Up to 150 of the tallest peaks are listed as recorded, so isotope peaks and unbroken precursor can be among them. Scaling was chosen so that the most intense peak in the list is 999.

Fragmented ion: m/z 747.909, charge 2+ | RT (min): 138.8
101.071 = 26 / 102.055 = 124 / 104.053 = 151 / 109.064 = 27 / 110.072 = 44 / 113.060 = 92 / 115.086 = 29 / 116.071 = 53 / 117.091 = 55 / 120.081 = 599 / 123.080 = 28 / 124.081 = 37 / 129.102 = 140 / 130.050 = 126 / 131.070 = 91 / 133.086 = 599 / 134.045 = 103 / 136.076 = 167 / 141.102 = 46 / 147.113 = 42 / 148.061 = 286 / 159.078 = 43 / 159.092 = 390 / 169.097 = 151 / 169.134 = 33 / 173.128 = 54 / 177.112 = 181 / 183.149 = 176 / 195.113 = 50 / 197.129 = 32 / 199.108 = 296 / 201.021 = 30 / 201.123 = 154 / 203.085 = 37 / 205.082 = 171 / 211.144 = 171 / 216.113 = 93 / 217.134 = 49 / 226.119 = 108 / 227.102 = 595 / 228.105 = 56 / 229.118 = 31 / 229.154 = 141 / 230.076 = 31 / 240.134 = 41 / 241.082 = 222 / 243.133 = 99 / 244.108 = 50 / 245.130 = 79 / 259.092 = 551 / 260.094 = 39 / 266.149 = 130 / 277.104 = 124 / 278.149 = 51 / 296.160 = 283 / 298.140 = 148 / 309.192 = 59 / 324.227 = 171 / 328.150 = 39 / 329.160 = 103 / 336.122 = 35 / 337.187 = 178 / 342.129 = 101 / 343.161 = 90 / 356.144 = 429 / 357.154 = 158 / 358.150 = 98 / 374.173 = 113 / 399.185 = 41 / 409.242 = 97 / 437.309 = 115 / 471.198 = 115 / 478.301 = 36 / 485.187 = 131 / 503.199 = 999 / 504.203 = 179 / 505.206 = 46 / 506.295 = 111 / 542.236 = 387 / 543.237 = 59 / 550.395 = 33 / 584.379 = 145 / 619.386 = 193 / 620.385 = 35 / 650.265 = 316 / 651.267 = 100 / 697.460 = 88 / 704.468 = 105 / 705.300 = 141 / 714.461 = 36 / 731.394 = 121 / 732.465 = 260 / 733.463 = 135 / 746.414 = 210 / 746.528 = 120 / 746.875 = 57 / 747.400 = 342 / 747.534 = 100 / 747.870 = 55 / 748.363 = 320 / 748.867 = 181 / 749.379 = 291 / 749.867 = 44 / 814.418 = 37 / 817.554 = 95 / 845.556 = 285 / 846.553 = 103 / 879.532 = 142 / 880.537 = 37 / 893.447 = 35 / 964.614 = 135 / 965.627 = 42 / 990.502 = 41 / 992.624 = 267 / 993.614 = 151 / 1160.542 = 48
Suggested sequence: LPPTPLLLFPEEE
Match probability: 0.99
Modifications: none
Calculated mass: 1493.8017 Da
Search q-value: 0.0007
Source protein: Lipid droplet-regulating VLDL assembly factor AUP1 (AUP1, Q9Y679)
Protein's organism: Homo sapiens
Neutral mass: 1493.803 Da
Termini: one end was not made by the enzyme
Ions assigned:
503.199: y4
120.081: imm(F)
259.092: y2-H2O
356.144: PEE internal
650.265: y5
148.061: y1
845.556: b8
296.160: PPT internal
992.624: b9
732.465: b7
619.386: b6
504.203: y4 iso1
183.149: a2
324.227: PLL internal
211.144: b2
584.379: PLLLF internal
733.463: b7 iso1
485.187: y4-H2O
130.050: y1-H2O
102.055: imm(E)
277.104: y2
437.309: PLLL internal
374.173: FPE internal
506.295: b5
704.468: a7
846.553: b8 iso1
651.267: y5 iso1
409.242: b4
817.554: a8
278.149: PPT-H2O internal
505.206: y4 iso2
260.094: y2-H2O iso1
478.301: a5
714.461: b7-H2O
620.385: b6 iso1

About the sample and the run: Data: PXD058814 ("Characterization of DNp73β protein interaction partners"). The sample under study is from Homo sapiens. The sample: strain: Saos-2; material: cells; genotype: adenoviral overexpression of DNp73beta; extract: co-immunoprecipitate. The digestion used trypsin. Instrument used: Q Exactive HF. Fragmentation used: HCD.